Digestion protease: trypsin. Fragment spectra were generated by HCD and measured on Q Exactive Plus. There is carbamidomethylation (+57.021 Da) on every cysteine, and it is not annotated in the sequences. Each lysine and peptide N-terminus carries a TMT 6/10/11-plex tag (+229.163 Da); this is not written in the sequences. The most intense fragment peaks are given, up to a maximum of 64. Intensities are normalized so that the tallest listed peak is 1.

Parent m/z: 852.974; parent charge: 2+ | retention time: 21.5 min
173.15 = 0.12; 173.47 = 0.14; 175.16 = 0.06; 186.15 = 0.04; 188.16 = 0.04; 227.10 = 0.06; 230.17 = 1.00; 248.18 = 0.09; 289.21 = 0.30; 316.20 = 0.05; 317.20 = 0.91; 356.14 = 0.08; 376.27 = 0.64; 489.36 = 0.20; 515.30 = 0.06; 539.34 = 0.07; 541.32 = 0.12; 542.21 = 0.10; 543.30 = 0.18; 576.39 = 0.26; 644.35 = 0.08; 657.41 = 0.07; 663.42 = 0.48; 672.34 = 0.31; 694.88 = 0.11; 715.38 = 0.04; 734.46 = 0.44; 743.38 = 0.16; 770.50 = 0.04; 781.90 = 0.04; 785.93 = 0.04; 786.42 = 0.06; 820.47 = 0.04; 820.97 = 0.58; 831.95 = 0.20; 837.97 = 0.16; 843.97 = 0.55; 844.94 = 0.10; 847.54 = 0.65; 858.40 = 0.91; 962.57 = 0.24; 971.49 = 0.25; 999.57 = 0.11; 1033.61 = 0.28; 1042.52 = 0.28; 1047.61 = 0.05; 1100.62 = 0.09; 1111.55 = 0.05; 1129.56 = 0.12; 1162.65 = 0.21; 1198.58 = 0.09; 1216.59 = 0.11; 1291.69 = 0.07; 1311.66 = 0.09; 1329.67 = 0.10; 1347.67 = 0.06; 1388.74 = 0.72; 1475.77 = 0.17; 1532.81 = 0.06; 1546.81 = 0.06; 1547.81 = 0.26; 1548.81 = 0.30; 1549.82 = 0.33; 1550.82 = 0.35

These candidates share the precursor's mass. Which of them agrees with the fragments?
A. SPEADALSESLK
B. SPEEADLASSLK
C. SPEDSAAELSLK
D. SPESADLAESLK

Choice B (SPEEADLASSLK). For the b and y ions, the match counts are 12 for A, 22 for B, 13 for C and 12 for D.

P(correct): 0.99
What each peak is: intact tag 230.17 | b6 858.40 | b1 317.20 | y11 1388.74 | y6 847.54 | y1 376.27 | precursor-H2O(2+) 843.97 | y4 663.42 | y5 734.46 | b4 672.34 | a1 289.21 | y8 1033.61 | b8 1042.52 | y3 576.39 | b7 971.49 | y7 962.57 | y9 1162.65 | y2 489.36 | b3 543.30 | b5 743.38 | b9 1129.56 | y11(2+) 694.88 | b10 1216.59 | PEEAD internal 542.21 | b11 1329.67 | b10-H2O 1198.58 | b11-H2O 1311.66 | a4 644.35 | PEE internal 356.14 | y10 1291.69 | a3 515.30 | PE internal 227.10 | b9-H2O 1111.55 | a5 715.38